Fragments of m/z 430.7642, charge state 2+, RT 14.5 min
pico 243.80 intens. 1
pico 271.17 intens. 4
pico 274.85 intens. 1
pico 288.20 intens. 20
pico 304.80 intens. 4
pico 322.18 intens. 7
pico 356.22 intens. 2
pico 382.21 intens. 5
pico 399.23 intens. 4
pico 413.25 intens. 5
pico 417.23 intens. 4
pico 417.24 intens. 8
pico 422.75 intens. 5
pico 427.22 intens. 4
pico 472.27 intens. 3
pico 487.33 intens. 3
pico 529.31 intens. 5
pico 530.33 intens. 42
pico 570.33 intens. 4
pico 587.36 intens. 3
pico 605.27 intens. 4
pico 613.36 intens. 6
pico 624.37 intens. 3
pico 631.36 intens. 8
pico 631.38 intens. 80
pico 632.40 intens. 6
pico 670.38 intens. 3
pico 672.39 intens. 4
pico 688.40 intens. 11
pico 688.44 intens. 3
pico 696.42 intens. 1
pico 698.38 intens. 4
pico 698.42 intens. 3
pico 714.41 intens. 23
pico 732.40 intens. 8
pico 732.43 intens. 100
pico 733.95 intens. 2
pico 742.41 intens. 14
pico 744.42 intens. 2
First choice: KTTLELR
Estimated confidence: very strong, 99%
Modified residues: none
Precursor error: +1.3 ppm
Share of listed intensity explained: 69%
From protein: Transcriptional regulator, Fur family (BruAb2_1062, Q576J8)
Residues: 123-129
Residues the ladder does not order: L6-R7
Fragment annotation: 271.17 = y2-17 | 288.20 = y2 | 356.22 = int. LEL | 399.23 = y3-18 | 417.24 = y3 | 530.33 = y4 | 613.36 = y5-18 | 631.38 = y5 | 714.41 = y6-18 | 732.43 = y6

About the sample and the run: Species: Brucella abortus. Conditions of this sample: material: cell lysate; extract: Strep-tag affinity pull-down of MpcA (MagStrep XT beads). The proteins had been digested by trypsin. The data come from timsTOF Pro.